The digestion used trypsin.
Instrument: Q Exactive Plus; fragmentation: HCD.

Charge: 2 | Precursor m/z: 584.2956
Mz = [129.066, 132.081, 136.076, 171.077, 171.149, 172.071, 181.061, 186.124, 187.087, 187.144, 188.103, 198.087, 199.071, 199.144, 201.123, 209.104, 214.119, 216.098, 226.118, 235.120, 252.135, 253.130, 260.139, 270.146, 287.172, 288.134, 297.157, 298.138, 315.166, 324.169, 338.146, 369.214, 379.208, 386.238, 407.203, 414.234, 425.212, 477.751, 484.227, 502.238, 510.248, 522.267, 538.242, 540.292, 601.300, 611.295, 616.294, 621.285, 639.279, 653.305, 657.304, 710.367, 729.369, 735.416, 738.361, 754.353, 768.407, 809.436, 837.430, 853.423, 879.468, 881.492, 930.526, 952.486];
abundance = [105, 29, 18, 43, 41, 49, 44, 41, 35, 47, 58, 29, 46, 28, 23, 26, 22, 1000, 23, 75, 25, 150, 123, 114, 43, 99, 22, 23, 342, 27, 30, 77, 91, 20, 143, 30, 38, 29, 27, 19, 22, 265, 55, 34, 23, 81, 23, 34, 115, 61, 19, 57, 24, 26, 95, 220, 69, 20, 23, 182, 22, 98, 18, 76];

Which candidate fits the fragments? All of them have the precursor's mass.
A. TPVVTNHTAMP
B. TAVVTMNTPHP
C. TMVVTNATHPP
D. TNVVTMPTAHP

TNVVTMPTAHP, listed as D.

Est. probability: 0.99
Annotated peaks: 171.149 int. VV-CO, 186.124 int. NV-CO, 188.103 a(2), 198.087 b(2)-H2O, 199.071 b(2)-NH3, 199.144 int. VV, 201.123 int. VT, 209.104 int. AH, 214.119 int. NV, 216.098 b(2), 235.120 y(2)-H2O, 252.135 int. PTA-H2O, 253.130 y(2), 270.146 int. PTA, 287.172 a(3), 297.157 b(3)-H2O, 298.138 b(3)-NH3, 315.166 b(3), 324.169 y(3), 386.238 a(4), 407.203 y(4)-H2O, 414.234 b(4), 425.212 y(4), 522.267 y(5), 653.305 y(6), 754.353 y(7), 853.423 y(8), 952.486 y(9)